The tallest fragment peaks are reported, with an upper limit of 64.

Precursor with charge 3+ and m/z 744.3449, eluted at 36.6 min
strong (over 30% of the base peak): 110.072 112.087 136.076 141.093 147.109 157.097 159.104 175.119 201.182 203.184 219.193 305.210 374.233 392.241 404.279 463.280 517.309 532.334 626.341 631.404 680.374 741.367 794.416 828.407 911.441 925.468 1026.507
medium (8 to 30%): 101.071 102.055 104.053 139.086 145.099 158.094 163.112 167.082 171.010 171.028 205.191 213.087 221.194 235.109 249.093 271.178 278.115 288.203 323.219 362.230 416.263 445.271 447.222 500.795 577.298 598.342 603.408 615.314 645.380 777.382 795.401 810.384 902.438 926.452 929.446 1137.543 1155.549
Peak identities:
- y1 +R, 175.119
- y2 +I, 288.203
- y3 +Q, 416.263
- y4 +T, 517.309
- y5 +Y, 680.374
- y6 +N, 794.416
- y7 +M, 925.468
- y8 +T, 1026.507
- y9 +E, 1155.549
- b1 +[iTRAQ8plex]-S, 392.241
- b2 +A, 463.280
- b3 +Y, 626.341
- b4 +D, 741.367
- b5 +S, 828.407
- b6 +T, 929.446
- y1-NH3, 158.094
- y2-NH3, 271.178
- y6-NH3, 777.382
- y9-H2O, 1137.543
- b2-H2O, 445.271
- b5-H2O, 810.384
- b6-H2O, 911.441
- a3, 598.342
- internal-AY, 235.109
- internal-TM[Oxidation], 249.093
- internal-NY, 278.115
- Imm-Q, 101.071
- Imm-E, 102.055
- Imm-M, 104.053
- Imm-R-NH3, 112.087
- Imm-Y, 136.076
Candidates:
1. [iTRAQ8plex]-SAYDSTM[Oxidation]ETMNYTQIR: 99%
Calculated monoisotopic mass: 2230.0189 Da
Error: -2.7 ppm
Share of listed intensity explained: 52%
Bonds covered: 15 of 15
Source protein: ATP-citrate synthase (ACLY, A0A8C2R286)
Position in protein: 577-592
Taxon: Capra hircus
Neutral mass: 2230.013 Da
Residues the ladder does not order: none

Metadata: The biological material was derived from Capra hircus. For digestion, trypsin was used. For these measurements the instrument was Q Exactive HF.